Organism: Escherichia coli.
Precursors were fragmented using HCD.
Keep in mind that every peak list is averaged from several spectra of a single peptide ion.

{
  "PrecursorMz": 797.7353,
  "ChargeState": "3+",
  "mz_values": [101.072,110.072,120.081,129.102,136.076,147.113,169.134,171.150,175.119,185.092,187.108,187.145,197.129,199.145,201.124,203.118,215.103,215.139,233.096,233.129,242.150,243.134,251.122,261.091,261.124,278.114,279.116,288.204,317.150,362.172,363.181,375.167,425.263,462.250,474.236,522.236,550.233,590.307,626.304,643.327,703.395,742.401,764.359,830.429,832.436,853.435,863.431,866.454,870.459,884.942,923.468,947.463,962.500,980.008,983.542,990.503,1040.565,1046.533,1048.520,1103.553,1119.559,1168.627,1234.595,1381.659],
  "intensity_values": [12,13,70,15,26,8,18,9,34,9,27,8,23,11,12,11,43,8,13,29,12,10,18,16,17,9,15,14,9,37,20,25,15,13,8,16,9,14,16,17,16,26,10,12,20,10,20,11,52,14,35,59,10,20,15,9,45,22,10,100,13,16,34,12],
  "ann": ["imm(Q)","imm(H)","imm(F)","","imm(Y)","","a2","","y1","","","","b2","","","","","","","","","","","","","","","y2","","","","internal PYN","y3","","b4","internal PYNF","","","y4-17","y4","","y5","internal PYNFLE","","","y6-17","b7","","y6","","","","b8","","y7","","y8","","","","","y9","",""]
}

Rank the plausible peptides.
1. VPYNFLEVNM[+15.9949]QGIQVW[+31.9898]HLR (confidence 0.99)

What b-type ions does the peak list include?
b2, b4, b7 and b8.